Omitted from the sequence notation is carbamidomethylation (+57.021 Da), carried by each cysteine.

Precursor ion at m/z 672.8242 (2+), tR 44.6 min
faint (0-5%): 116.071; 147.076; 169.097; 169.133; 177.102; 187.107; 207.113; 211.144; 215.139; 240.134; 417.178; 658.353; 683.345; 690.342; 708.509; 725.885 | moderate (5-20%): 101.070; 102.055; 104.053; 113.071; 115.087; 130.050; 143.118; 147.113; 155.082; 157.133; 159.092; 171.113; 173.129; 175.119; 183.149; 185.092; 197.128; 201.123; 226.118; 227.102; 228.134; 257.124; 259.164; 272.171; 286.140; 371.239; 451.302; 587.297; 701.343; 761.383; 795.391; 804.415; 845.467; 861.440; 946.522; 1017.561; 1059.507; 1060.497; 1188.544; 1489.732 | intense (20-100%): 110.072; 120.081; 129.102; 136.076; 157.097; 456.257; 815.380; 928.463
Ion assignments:
  175.119 y1
  272.171 y2
  456.257 y4
  587.297 y5
  701.343 y6
  815.380 y7
  928.463 y8
  1059.507 y9
  1188.544 y10
  157.097 b2
  286.140 b3
  417.178 b4
  129.102 a2
  185.092 internal PS
  228.134 internal LN
  102.055 imm E
  104.053 imm M
Proposed sequence: GVEMLNNMPSPR
Match confidence: high, 99%
Molecular formula: C55H93N17O18S2; Monoisotopic mass: 1343.6326 Da; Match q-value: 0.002; Organism: Mus musculus; Order taken from the database: G1-V2, P9-S10

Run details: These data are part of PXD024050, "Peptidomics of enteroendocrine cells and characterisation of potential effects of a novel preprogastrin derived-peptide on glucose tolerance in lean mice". Sample: Mus musculus. The peptides were analyzed without enzymatic digestion. The mass spectrometer was Q Exactive.